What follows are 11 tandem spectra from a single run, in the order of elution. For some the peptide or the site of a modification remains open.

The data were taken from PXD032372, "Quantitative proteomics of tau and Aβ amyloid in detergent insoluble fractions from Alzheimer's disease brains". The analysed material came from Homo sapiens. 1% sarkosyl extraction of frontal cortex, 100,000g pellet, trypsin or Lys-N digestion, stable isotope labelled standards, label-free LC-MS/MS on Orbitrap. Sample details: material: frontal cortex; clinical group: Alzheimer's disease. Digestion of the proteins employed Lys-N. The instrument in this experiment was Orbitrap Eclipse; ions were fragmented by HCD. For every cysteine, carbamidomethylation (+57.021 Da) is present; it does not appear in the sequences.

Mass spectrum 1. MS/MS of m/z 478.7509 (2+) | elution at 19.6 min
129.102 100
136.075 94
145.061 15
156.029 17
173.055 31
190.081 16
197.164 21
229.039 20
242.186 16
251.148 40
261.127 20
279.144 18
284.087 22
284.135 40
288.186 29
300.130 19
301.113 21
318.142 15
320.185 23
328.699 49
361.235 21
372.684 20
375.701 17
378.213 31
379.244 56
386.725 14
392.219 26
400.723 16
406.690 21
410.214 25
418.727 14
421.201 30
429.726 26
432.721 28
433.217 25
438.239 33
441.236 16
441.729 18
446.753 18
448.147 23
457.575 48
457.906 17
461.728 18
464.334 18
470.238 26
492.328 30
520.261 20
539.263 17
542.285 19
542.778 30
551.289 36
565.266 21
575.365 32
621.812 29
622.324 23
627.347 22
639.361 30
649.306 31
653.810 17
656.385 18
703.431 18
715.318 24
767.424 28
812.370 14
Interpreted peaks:
173.06	y2-NH3
190.08	y2
242.19	b2
300.13	y3-H2O
301.11	y3-NH3
318.14	y3
320.19	b5^2
361.24	b3-H2O
375.70	b6-NH3^2
379.24	b3
432.72	b7-NH3^2
441.24	b7^2
446.75	precursor-CH4SO^2
448.15	y4-NH3
464.33	a4
470.24	precursor-NH3^2
492.33	b4
575.37	b5-CH4SO
639.36	b5
715.32	y6
767.42	b6
Proposed sequence: KIHLM(ox)QNG 99%

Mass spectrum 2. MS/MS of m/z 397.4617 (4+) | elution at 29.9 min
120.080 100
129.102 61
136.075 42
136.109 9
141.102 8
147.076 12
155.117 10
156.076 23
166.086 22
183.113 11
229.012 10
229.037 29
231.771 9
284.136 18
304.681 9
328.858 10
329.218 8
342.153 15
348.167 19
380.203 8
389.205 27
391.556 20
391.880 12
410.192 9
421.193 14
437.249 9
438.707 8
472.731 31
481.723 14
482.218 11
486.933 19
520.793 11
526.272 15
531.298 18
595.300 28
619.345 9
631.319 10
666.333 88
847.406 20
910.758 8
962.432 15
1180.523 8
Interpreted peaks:
136.08	imm. Y
156.08	y1
329.22	b3
472.73	y8^2
631.32	y5
847.41	y7
Proposed sequence: KVTVTNPDTGRYVH 90%

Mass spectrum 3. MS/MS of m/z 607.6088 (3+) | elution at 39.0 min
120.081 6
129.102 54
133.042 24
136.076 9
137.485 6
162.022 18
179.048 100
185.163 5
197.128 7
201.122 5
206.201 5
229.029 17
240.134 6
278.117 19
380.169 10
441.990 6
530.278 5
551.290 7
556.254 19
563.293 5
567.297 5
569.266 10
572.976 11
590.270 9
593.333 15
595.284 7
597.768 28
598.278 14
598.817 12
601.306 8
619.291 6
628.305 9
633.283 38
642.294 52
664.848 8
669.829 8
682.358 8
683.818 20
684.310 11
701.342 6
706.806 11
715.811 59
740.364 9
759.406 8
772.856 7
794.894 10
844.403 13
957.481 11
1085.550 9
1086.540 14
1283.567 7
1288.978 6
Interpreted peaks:
133.04	imm. C(cam)
179.05	y1
278.12	y2
556.25	b10^2
569.27	b5
597.77	b11-H2O^2
633.28	b12-H2O^2
642.29	b12^2
682.36	b6
706.81	b13-H2O^2
715.81	b13^2
1283.57	b12
Proposed sequence: KSSEHINEGETAM(ox)LVC 90%

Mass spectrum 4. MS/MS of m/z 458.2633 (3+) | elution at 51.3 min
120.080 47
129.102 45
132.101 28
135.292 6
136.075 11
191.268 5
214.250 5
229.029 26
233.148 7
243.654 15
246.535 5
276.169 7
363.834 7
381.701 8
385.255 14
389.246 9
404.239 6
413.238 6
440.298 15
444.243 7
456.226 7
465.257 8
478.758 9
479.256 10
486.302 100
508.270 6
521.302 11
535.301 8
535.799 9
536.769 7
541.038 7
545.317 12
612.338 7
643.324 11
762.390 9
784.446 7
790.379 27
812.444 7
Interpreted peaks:
120.08	b2-H2O^2
132.10	y1
233.15	y2
243.65	b4^2
444.24	y4
486.30	b4
612.34	b12-H2O^2
Proposed sequence: KQTKVTSVGNPTI 90%

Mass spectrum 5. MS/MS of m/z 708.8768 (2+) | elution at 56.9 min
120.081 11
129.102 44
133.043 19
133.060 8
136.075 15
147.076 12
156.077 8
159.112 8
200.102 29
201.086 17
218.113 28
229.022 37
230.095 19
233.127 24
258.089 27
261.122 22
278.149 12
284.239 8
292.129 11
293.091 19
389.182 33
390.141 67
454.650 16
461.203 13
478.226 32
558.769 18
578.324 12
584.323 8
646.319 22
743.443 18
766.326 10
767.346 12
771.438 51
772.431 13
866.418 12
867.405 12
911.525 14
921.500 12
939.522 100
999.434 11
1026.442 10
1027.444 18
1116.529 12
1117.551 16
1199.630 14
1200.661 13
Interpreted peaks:
136.08	imm. Y
200.10	y2-H2O
201.09	y2-NH3
218.11	y2
389.18	int. PYQ
461.20	y4-NH3
478.23	y4
646.32	y6
743.44	a9
771.44	b9
911.53	a11
921.50	b11-H2O
939.52	b11
1199.63	b13
Proposed sequence: KASISGGGLPAPYQA 60%

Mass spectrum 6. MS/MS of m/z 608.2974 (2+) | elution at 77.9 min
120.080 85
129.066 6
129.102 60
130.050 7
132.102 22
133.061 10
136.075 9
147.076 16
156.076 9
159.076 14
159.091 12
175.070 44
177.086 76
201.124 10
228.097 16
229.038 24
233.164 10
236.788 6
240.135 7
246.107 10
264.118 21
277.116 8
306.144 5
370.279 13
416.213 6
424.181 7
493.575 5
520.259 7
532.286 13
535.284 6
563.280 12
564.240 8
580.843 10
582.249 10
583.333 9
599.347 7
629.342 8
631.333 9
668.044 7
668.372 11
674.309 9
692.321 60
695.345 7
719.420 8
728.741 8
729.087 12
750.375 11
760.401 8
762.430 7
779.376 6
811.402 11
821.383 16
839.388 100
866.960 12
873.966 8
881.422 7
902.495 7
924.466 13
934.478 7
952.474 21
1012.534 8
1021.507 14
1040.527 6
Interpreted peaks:
120.08	imm. F
147.08	int. SS-CO
159.08	y2-H2O
175.07	int. SS
177.09	y2
201.12	int. LS
240.14	b2-H2O
246.11	y3-H2O
264.12	y3
277.12	int. FE
306.14	int. SAF
416.21	b4
520.26	b9^2
535.28	a5
563.28	b5
674.31	b6-H2O
692.32	b6
821.38	b7-H2O
839.39	b7
952.47	b8
Proposed sequence: KESAFEFLSSA 99%

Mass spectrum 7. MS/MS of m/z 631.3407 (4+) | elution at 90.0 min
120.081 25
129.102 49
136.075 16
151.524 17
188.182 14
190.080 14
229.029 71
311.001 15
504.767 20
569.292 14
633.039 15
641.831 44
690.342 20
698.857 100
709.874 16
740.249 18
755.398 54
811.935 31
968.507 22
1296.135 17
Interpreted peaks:
120.08	imm. F
190.08	y2
641.83	b11^2
690.34	b12-NH3^2
698.86	b12^2
755.40	b13^2
811.94	b14^2
968.51	b8
Proposed sequence: KFRGHLDNISNNLLIGAINIENG 90%

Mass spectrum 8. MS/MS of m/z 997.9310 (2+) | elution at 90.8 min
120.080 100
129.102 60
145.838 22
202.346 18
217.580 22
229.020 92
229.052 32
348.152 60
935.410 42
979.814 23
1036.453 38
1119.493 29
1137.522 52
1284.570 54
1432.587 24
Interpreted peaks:
120.08	imm. F
348.15	y4
935.41	b8
1036.45	b9
1119.49	b10-H2O
1137.52	b10
1284.57	b11
Proposed sequence: KINDDDSFTTFFSETGNG 90%

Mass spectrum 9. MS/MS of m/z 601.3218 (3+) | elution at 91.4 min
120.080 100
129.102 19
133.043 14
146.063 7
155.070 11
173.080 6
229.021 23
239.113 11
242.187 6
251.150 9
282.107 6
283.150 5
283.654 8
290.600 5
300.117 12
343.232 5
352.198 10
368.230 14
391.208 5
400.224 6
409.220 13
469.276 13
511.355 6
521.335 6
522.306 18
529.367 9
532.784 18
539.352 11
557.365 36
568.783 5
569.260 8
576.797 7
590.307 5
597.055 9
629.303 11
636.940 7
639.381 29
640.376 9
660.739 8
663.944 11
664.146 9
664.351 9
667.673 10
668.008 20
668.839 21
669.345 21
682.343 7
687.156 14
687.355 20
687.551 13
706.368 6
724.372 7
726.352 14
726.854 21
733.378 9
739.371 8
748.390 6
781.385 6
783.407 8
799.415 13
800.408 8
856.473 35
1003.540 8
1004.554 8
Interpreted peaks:
120.08	imm. F
133.04	imm. C(cam)
242.19	b2
282.11	int. PSD-H2O
300.12	int. PSD
343.23	b3
352.20	int. LTH
368.23	y3
391.21	y7-H2O^2
409.22	int. GLTH
469.28	y4
529.37	a5
539.35	b5-H2O
557.37	b5
639.38	y6
799.42	y7
856.47	b8
1003.54	b9
Proposed sequence: KLTTLPSDFCGLTHLV 99%

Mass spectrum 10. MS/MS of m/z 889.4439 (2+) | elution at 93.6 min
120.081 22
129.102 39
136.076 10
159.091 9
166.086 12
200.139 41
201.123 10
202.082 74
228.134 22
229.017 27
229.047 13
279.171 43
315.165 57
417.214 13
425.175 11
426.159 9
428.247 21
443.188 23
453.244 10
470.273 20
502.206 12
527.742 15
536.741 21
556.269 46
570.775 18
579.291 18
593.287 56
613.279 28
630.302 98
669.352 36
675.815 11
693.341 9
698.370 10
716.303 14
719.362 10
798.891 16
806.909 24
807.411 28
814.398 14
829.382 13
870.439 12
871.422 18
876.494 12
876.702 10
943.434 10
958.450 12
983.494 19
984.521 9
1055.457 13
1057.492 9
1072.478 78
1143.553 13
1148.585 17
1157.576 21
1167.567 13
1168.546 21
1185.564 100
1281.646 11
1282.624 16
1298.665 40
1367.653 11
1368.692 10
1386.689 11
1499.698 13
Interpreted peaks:
120.08	imm. F
166.09	y1
200.14	int. NL-CO
201.12	int. IS
202.08	int. SN
228.13	int. NL
279.17	y2
315.17	int. SNI
428.25	int. SNII
443.19	int. PSGSN
453.24	b4-NH3
470.27	b4
502.21	int. NNLC
527.74	b10-H2O^2
536.74	b10^2
556.27	int. PSGSNI
593.29	b11^2
613.28	b5-NH3
630.30	b5
693.34	b13^2
806.91	b15^2
807.41	b15^2+i
814.40	b7
871.42	b8
958.45	b9
1055.46	b10-NH3
1072.48	b10
1148.59	y11
1157.58	a11
1167.57	b11-H2O
1168.55	b11-NH3
1185.56	b11
1281.65	b12-NH3
1298.67	b12
1367.65	b13-H2O
1499.70	b14
Proposed sequence: KNNLCPSGSNIISNLF 99%

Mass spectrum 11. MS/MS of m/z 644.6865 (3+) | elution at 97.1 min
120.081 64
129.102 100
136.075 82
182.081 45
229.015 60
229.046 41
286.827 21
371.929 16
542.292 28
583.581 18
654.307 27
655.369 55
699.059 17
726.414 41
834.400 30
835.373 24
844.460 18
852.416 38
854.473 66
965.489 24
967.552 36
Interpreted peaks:
136.08	imm. Y
182.08	y1
542.29	b5
655.37	b6
726.41	b7
834.40	y7-H2O
835.37	y7-NH3
852.42	y7
854.47	b8
965.49	y8
967.55	b9
Proposed sequence: KDNALLAQLIQDKLDAY 90%